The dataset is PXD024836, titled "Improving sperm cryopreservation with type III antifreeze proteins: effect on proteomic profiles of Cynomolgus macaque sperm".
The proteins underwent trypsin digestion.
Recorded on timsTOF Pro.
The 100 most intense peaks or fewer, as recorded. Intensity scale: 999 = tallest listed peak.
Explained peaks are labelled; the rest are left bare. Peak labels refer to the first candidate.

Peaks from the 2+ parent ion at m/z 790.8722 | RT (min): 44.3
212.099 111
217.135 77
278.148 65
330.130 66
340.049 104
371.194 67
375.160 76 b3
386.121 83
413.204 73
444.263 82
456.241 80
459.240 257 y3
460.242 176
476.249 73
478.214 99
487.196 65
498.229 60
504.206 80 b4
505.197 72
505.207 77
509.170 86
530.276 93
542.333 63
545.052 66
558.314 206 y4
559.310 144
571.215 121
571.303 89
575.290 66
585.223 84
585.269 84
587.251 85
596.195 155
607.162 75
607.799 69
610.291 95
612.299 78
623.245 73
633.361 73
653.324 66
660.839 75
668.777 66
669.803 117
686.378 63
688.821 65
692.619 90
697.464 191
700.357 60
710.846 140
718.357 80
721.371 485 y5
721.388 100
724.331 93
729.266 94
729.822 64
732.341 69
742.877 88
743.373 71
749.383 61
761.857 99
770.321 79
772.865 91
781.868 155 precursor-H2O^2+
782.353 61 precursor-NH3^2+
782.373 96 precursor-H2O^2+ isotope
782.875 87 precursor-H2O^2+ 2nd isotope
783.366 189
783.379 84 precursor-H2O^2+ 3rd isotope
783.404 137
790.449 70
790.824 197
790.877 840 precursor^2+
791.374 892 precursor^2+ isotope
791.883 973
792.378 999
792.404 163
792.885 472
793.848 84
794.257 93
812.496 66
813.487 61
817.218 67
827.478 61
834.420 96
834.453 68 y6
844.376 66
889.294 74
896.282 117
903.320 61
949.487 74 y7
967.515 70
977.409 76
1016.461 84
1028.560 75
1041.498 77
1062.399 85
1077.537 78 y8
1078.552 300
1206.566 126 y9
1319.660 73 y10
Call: C[Carbamidomethyl]TLEQDLYVFHR 0.99
Mods: carbamidomethylation on C1
Chemical formula: C70H105N19O21S
Share of listed intensity explained: 28%
Backbone bonds with an ion: 8 of 11
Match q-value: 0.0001
Precursor neutral mass: 1579.730 Da
Order not shown by the fragments: C1-T2, F10-R12